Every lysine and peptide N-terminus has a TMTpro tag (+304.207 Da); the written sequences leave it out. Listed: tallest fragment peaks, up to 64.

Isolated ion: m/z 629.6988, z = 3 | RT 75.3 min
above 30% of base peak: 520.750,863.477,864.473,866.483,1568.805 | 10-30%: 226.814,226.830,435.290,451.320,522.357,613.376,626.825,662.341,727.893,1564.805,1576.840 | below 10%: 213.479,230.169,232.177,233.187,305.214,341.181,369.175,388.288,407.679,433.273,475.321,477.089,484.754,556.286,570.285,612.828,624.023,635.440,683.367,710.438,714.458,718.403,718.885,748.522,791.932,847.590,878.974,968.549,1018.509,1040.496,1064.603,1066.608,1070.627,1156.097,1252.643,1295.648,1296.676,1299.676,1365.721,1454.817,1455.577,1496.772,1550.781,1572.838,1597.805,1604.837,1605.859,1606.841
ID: QNDQIDVLLAK + a sodium ion in place of a proton (+21.982 Da) (site open)
ID confidence: highly likely, 90%
Alternatives: none close
Observed mass: 1886.075 Da
Ions assigned: tag ion at 305.214; b1 at 433.273; y1 at 451.320; y2 at 522.357; y8++ at 613.376; prec-NH3+++ at 624.023; y3 at 635.440; b3 at 662.341; y4 at 748.522; y5 at 847.590; b6 at 1040.496; b8 at 1252.643; b9 at 1365.721; y10 at 1454.817

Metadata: For digestion, trypsin was used. The mass spectrometer was Orbitrap Fusion Lumos.